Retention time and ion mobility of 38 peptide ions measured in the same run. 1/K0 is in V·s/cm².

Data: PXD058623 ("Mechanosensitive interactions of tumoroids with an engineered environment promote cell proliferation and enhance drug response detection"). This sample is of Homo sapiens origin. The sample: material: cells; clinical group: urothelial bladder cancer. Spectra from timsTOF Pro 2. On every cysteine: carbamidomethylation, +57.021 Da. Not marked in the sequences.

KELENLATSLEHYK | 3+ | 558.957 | 24.4 min | 0.824
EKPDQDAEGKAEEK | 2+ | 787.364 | 5.4 min | 0.952
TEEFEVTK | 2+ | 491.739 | 14.1 min | 0.776
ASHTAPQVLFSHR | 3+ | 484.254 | 14.5 min | 0.776
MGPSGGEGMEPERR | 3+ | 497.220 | 9.8 min | 0.759
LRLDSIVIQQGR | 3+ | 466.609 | 26.8 min | 0.774
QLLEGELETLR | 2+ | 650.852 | 31.2 min | 0.907
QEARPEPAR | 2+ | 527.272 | 5.4 min | 0.795
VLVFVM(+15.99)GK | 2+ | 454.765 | 24.6 min | 0.771
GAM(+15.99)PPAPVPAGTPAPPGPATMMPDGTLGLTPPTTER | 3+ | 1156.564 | 35.8 min | 1.075
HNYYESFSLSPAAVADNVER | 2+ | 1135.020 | 31.8 min | 1.203
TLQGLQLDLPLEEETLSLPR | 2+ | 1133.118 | 41.9 min | 1.216
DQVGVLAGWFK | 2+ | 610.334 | 39.2 min | 0.901
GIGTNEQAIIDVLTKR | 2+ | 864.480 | 35.3 min | 1.088
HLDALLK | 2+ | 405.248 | 16.0 min | 0.804
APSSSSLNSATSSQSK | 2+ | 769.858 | 8.3 min | 0.954
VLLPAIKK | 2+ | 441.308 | 18.6 min | 0.780
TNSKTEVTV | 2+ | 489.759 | 12.4 min | 0.788
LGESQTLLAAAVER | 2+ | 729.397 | 30.7 min | 0.967
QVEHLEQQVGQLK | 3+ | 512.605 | 15.9 min | 0.795
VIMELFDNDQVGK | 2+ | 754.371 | 33.6 min | 1.006
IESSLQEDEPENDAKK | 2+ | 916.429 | 10.8 min | 1.059
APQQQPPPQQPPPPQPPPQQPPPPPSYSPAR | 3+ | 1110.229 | 20.3 min | 1.040
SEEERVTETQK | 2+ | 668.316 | 6.1 min | 0.923
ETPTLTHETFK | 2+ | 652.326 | 14.8 min | 0.916
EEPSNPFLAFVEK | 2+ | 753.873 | 40.3 min | 0.969
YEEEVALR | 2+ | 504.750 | 15.9 min | 0.825
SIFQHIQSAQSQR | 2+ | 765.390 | 17.3 min | 0.983
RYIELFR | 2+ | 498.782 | 23.4 min | 0.842
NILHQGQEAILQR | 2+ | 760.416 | 20.7 min | 1.001
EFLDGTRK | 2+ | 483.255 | 11.0 min | 0.809
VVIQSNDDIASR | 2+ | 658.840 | 14.6 min | 0.905
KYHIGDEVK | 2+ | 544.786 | 8.7 min | 0.831
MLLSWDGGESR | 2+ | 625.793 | 30.2 min | 0.889
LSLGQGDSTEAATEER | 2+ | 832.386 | 16.3 min | 1.033
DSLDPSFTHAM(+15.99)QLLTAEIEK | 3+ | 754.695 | 37.5 min | 0.884
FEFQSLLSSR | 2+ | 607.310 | 35.4 min | 0.895
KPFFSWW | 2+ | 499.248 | 41.3 min | 0.805